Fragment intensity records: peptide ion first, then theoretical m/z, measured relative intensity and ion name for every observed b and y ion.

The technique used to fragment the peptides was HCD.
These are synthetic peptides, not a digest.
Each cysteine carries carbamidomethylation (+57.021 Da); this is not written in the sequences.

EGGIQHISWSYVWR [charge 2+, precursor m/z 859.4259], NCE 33
175.119 150 y1
244.093 140 b3
357.177 80 b4
361.198 120 y2
460.267 60 y3
485.235 50 b5
617.312 150 y9²⁺
622.294 260 b6
623.330 90 y4
681.341 20 y10²⁺
710.362 180 y5
735.378 160 b7
766.394 30 y12²⁺
794.905 50 y13²⁺
822.410 30 b8
896.441 190 y6
983.473 999 y7
1008.490 10 b9
1095.522 10 b10
1096.557 519 y8
1233.616 420 y9
1357.654 30 b12
1361.675 120 y10

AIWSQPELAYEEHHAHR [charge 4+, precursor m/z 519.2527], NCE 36
175.119 639 y1
185.128 480 b2
260.641 130 y4²⁺
312.178 400 y2
329.170 250 y5²⁺
360.165 20 y8³⁺
371.208 170 b3
383.215 729 y3
393.691 160 y6²⁺
458.213 230 y7²⁺
496.904 130 y12³⁺
520.274 999 y4
539.744 699 y8²⁺
575.263 879 y9²⁺
586.298 120 b5
631.805 579 y10²⁺
657.333 549 y5
683.351 40 b6
696.326 210 y11²⁺
744.853 579 y12²⁺
786.375 360 y6
812.394 20 b7
852.398 40 y14²⁺
915.418 390 y7
1078.481 370 y8
1149.518 230 y9
1262.603 80 y10
1391.645 40 y11
1488.698 40 y12

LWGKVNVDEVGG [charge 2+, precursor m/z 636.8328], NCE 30
133.061 380 y2
232.129 370 y3
300.171 719 b2
361.172 20 y4
399.237 60 b7²⁺
456.751 250 b8²⁺
485.287 70 b4
521.272 519 b9²⁺
570.806 60 b10²⁺
584.355 170 b5
599.317 50 b11²⁺
698.398 110 b6
797.467 210 b7
912.494 220 b8
973.495 470 y10
1041.536 999 b9
1140.605 50 b10
1159.574 70 y11

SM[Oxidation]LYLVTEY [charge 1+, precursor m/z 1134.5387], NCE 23
235.075 30 b2
348.159 120 b3
412.171 40 y3
511.222 300 b4
624.306 699 b5
723.375 999 b6
787.387 60 y6
824.422 310 b7
900.471 40 y7
953.465 370 b8

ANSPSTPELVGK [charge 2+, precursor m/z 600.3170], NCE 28
147.113 140 y1
186.087 599 b2
204.134 390 y2
273.119 400 b3
303.203 140 y3
321.695 50 y6²⁺
416.287 70 y4
464.261 999 y9²⁺
507.777 410 y10²⁺
558.252 20 b6
564.798 20 y11²⁺
642.382 599 y6
743.430 220 y7
830.462 290 y8
927.515 949 y9
1014.547 360 y10

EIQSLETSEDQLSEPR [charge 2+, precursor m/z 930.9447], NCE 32
175.119 70 y1
243.134 150 b2
272.172 999 y2
371.193 200 b3
401.214 160 y3
458.225 220 b4
488.246 330 y4
571.309 40 b5
601.330 170 y5
700.351 40 b6
729.389 330 y6
809.881 10 y14²⁺
844.416 210 y7
973.458 210 y8
1060.491 460 y9
1161.538 719 y10
1290.581 759 y11
1403.665 230 y12
1490.697 380 y13
1618.755 40 y14

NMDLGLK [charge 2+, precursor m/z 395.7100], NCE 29
147.113 569 y1
246.091 120 b2
260.197 240 y2
317.218 649 y3
361.118 50 b3
430.302 909 y4
545.329 999 y5
676.370 270 y6

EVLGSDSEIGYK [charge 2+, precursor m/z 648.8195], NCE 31
147.113 120 y1
229.118 809 b2
310.176 70 y2
342.202 40 b3
367.198 430 y3
406.195 20 y7²⁺
480.282 300 y4
534.764 40 y10²⁺
609.324 70 y5
696.356 280 y6
811.383 120 y7
898.415 190 y8
955.437 999 y9
1068.521 769 y10